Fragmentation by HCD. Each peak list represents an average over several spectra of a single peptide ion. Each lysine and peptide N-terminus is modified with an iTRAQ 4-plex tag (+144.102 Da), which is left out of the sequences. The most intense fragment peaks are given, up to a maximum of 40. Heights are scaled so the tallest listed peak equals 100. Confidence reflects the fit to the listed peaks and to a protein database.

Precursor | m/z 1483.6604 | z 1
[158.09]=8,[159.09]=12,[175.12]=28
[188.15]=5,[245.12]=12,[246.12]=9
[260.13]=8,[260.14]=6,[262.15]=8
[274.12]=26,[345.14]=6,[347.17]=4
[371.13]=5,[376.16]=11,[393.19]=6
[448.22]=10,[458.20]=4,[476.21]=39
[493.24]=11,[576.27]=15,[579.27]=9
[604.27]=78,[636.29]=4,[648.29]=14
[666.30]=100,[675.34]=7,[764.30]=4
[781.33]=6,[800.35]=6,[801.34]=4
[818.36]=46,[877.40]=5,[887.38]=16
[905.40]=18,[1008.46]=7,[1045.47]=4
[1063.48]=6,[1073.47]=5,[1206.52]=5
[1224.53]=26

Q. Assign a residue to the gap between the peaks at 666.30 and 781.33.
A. The two peaks differ by 115.03; this matches aspartate (D), residue mass 115.03.

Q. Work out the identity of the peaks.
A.
| m/z | ion |
|---|---|
| 175.12 | y1 |
| 262.15 | y2 |
| 393.19 | y3 |
| 579.27 | y4 |
| 666.30 | y5 |
| 781.33 | y6 |
| 1008.46 | y8 |
| 1224.53 | y10 |
| 260.13 | b1 |
| 347.17 | b2 |
| 476.21 | b3 |
| 604.27 | b4 |
| 818.36 | b6 |
| 905.40 | b7 |
| 648.29 | y5-H2O |
| 764.30 | y6-NH3 |
| 1206.52 | y10-H2O |
| 800.35 | b6-H2O |
| 801.34 | b6-NH3 |
| 887.38 | b7-H2O |
| 1073.47 | b8-H2O |
| 448.22 | a3 |
| 576.27 | a4 |
| 877.40 | a7 |
| 246.12 | int SW-CO |
| 274.12 | int SW |
| 345.14 | int SEQ |
| 159.09 | imm. W |

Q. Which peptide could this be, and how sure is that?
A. DSEQVDSWMSR (confidence 0.99)